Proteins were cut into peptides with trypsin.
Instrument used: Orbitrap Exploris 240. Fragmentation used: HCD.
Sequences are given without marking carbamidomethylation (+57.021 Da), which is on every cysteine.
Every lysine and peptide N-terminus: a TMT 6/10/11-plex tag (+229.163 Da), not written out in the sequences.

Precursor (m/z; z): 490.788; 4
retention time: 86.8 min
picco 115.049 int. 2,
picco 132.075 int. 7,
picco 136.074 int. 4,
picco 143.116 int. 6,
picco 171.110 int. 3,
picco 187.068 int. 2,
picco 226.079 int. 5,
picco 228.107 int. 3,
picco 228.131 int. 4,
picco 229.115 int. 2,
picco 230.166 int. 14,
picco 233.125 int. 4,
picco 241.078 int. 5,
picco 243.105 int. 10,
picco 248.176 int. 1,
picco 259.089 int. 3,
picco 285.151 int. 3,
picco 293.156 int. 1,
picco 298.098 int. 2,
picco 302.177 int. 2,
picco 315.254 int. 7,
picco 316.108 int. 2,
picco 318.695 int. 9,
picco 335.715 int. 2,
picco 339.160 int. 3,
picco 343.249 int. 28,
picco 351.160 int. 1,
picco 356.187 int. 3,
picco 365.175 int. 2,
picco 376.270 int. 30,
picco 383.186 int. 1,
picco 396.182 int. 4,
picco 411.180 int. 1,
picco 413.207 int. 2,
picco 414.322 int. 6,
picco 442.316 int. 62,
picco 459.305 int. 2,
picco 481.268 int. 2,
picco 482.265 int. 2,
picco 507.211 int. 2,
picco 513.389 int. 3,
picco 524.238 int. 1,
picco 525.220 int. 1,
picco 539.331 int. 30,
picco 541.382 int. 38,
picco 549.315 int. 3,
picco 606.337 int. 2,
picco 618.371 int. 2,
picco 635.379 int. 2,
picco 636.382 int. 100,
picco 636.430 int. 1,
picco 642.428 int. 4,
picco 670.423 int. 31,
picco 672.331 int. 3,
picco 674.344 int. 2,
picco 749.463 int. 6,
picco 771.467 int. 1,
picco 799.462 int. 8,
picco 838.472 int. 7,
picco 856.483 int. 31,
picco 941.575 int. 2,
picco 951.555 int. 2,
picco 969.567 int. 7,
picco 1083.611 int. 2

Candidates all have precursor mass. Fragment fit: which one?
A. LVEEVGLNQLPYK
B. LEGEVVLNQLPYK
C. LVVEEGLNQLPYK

Chosen: C (LVVEEGLNQLPYK). Matches among the b and y ions: 11 for A, 9 for B and 13 for C.

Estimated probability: 99%
Labelled peaks: imm Y 136.074, GL-CO internal 143.116, GL internal 171.110, EG internal 187.068, LN internal 228.131, VE internal 229.115, tag ion 230.166, EE-H2O internal 241.078, NQ internal 243.105, EE internal 259.089, GLN internal 285.151, EEG-H2O internal 298.098, a1 315.254, EEG internal 316.108, y3++ 318.695, b1 343.249, LNQ internal 356.187, y1 376.270, GLNQ internal 413.207, a2 414.322, b2 442.316, a3 513.389, y2 539.331, b3 541.382, y3-H2O 618.371, y3 636.382, a4 642.428, b4 670.423, y4 749.463, a5 771.467, b5 799.462, b6-H2O 838.472, b6 856.483, a7 941.575, b7-H2O 951.555, b7 969.567, b8 1083.611